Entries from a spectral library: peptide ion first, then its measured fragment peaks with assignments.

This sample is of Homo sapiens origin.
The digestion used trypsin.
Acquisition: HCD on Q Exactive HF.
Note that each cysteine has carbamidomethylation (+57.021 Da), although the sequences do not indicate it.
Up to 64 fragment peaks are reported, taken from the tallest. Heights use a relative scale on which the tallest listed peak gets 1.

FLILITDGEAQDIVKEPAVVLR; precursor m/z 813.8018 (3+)
173.129=0.03;
175.119=0.13 (y1);
197.129=0.03 (IT-H2O internal);
199.181=0.22 (LI-CO internal);
201.123=0.07;
215.138=0.03 (IT internal);
217.082=0.05 (TD internal);
227.175=0.26 (LI internal);
233.165=0.61 (a2);
242.148=0.03;
244.092=0.03 (QD internal);
245.077=0.06;
258.105=0.03;
261.160=1.00 (b2);
288.203=0.07 (y2);
303.545=0.03;
327.127=0.03;
329.221=0.08;
340.259=0.07 (LIL internal);
373.135=0.06 (DGEA internal);
374.244=0.56 (b3);
387.271=0.09 (y3);
403.145=0.03 (TDGE internal);
442.305=0.03;
459.333=0.08 (a4);
487.327=0.15 (b4);
517.249=0.06;
522.316=0.41;
622.760=0.03;
654.430=0.57 (y6);
683.902=0.03 (y12(2+));
717.279=0.07;
719.424=0.18 (y13(2+));
735.423=0.08;
783.475=0.30 (y7);
830.359=0.08;
833.412=0.03;
864.470=0.06;
869.968=0.21 (y16(2+));
911.573=0.40 (y8);
911.983=0.06 (y17-NH3(2+));
920.496=0.64 (y17(2+));
968.518=0.08 (b18-H2O(2+));
977.041=0.33 (y18(2+));
977.540=0.46 (b18(2+));
1010.636=0.43 (y9);
1025.066=0.03 (y19-NH3(2+));
1033.579=0.27 (y19(2+));
1072.610=0.03;
1090.120=0.10 (y20(2+));
1123.721=0.20 (y10);
1186.544=0.03;
1211.586=0.06;
1212.109=0.05;
1238.752=0.21 (y11);
1244.522=0.03;
1366.817=0.12 (y12);
1413.694=0.05;
1428.602=0.10;
1437.839=0.10 (y13);
1528.740=0.03;
1529.745=0.05;
1665.815=0.03;
1839.925=0.03
Posterior probability: 99%

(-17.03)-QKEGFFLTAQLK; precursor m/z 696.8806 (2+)
101.071=0.15 (immonium Q);
102.055=0.10 (immonium E);
110.072=0.14;
120.081=0.49 (immonium F);
127.086=0.04;
129.102=1.00 (y1-H2O);
129.113=0.04;
130.086=0.23 (y1-NH3);
136.076=0.18;
143.118=0.11;
147.113=0.34 (y1);
155.081=0.05 (TA-H2O internal);
157.097=0.05;
159.092=0.05;
171.113=0.10;
173.092=0.06 (TA internal);
175.119=0.10;
195.113=0.06;
197.128=0.05 (LT-H2O internal);
200.103=0.06 (AQ internal);
201.124=0.05;
214.119=0.14;
215.138=0.05 (LT internal);
222.123=0.22 (b2-H2O);
223.106=0.04 (b2-NH3);
240.134=0.63 (b2);
246.156=0.05;
260.196=0.30 (y2);
271.141=0.04;
286.141=0.04;
299.208=0.04;
301.151=0.14 (TAQ internal);
303.554=0.05;
334.141=0.10 (EGF internal);
351.166=0.26 (b3-H2O);
369.177=0.24 (b3);
370.247=0.04 (y3-H2O);
371.231=0.13 (y3-NH3);
387.202=0.15;
388.256=0.13 (y3);
411.998=0.13;
414.235=0.10 (LTAQ internal);
426.199=0.12 (b4);
429.722=0.10;
459.294=0.25 (y4);
460.227=0.04;
506.756=0.20;
535.268=0.16;
545.273=0.30 (a5);
560.341=0.43 (y5);
573.266=0.12 (b5);
630.340=0.13;
673.426=0.40 (y6);
692.341=0.11 (a6);
717.344=0.05;
720.338=0.05 (b6);
820.491=0.55 (y7);
858.433=0.21;
915.459=0.18;
967.562=0.13 (y8);
1012.502=0.41;
1024.585=0.23 (y9);
1069.527=0.42;
1153.614=0.18 (y10)
Posterior probability: 99%

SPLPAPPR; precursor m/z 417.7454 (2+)
70.029=0.05;
70.065=0.25 (immonium P);
72.081=0.13;
84.044=0.05;
84.081=0.19;
86.096=1.00 (immonium L/I);
88.039=0.03;
91.057=0.10;
102.055=0.04;
110.071=0.69;
112.087=0.04 (immonium R-NH3);
120.081=0.67;
129.102=0.22;
130.086=0.12;
136.076=0.10;
138.066=0.04;
141.102=0.04;
143.118=0.30;
147.113=0.15;
155.093=0.05;
157.097=0.21 (a2);
158.092=0.06 (y1-NH3);
169.097=0.06;
171.113=0.03;
175.119=0.32 (y1);
177.102=0.06;
183.149=0.04;
185.092=0.35 (b2);
197.128=0.04;
210.806=0.05;
218.151=0.03;
240.134=0.06;
249.098=0.03;
251.149=0.04;
266.124=0.08;
269.160=0.13 (y5(2+));
271.176=0.04;
275.172=0.15;
288.204=0.06;
290.161=0.15;
298.174=0.05 (b3);
308.172=0.09;
316.188=0.18;
325.197=0.04;
333.706=0.68;
346.973=0.12;
352.198=0.09 (y3-NH3);
369.225=0.13 (y3);
375.234=0.03;
390.197=0.07;
401.238=0.08;
401.287=0.20;
436.229=0.04;
440.179=0.04;
440.262=0.06 (y4);
458.268=0.04;
511.330=0.05;
512.319=0.07;
529.345=0.52;
537.314=0.71 (y5);
560.301=0.03;
650.401=0.07 (y6);
657.322=0.10;
666.404=0.23
Posterior probability: 99%